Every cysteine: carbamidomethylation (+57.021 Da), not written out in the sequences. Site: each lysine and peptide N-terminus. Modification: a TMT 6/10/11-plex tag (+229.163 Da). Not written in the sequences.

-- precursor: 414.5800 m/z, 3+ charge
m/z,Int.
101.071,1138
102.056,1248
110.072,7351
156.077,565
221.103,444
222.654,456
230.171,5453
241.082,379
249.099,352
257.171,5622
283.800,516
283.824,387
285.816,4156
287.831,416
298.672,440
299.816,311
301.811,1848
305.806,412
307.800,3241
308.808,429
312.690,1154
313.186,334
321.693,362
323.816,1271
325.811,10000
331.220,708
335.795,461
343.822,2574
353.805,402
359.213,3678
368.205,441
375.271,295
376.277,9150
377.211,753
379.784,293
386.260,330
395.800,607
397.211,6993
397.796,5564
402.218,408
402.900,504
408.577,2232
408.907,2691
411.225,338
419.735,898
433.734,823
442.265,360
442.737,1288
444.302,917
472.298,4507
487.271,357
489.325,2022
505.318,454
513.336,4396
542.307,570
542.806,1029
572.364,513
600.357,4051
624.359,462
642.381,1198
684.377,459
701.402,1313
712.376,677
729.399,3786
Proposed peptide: DPSLSHK
Probability correct: 0.70
Precursor neutral mass: 1240.718 Da
Marked peaks: 110.072 -> H immonium, 230.171 -> whole tag, 257.171 -> y2^2, 376.277 -> y1, 408.577 -> precursor-H2O^3, 408.907 -> precursor-NH3^3, 433.734 -> b6^2, 513.336 -> y2, 624.359 -> b4-H2O, 701.402 -> a5, 729.399 -> b5

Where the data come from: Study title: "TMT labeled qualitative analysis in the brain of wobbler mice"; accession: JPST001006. Species: Mus musculus. The study compares brain proteomes of wobbler mice, a model of amyotrophic lateral sclerosis (ALS), with wild-type littermates. Samples were TMT-labelled, pooled and fractionated at high pH; each run is one fraction of the pooled mixture. Sample conditions: material: brain; tmt mix: wobbler and wild type; fraction: 5. The enzyme used for digestion was trypsin. Instrument: Q Exactive.